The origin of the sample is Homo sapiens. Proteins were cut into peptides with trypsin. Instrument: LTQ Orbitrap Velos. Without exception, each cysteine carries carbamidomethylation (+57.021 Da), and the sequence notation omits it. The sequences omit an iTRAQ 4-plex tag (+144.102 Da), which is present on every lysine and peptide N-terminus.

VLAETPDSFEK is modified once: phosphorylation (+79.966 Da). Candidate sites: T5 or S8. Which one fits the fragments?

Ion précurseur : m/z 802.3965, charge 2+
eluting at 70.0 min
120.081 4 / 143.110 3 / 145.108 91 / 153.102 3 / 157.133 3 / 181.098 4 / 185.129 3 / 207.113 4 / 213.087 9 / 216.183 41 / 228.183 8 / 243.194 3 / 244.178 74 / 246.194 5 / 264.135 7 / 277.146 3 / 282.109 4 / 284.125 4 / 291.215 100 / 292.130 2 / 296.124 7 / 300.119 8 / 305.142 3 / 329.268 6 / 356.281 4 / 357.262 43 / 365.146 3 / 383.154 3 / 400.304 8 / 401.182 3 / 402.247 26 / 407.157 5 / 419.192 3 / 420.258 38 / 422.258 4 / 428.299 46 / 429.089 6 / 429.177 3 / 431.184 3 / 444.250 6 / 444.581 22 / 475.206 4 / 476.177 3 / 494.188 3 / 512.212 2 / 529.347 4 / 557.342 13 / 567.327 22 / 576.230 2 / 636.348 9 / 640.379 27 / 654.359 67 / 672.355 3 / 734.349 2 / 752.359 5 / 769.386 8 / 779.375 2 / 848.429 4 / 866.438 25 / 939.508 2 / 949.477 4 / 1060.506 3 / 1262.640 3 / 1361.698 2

The fragment evidence, y4 at 654.359, y5 at 769.386 and y6 at 866.438, agrees with T5 but not with S8. Assigned site T5: VLAET(ph)PDSFEK.

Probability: 99%
Labelled peaks: 291.215 = y1, 420.258 = y2, 567.327 = y3, 654.359 = y4, 769.386 = y5, 866.438 = y6, 244.178 = b1, 357.262 = b2, 428.299 = b3, 557.342 = b4, 402.247 = y2-H2O, 636.348 = y4-H2O, 752.359 = y5-NH3, 848.429 = y6-H2O, 949.477 = y7-H3PO4, 1262.640 = y10-H3PO4, 640.379 = b5-H3PO4, 216.183 = a1, 329.268 = a2, 400.304 = a3, 529.347 = a4, 157.133 = int. LA-CO, 185.129 = int. LA, 213.087 = int. PD, 282.109 = int. PDS-H2O, 300.119 = int. PDS, 576.230 = int. PDSFE, 120.081 = immonium F, 145.108 = tag ion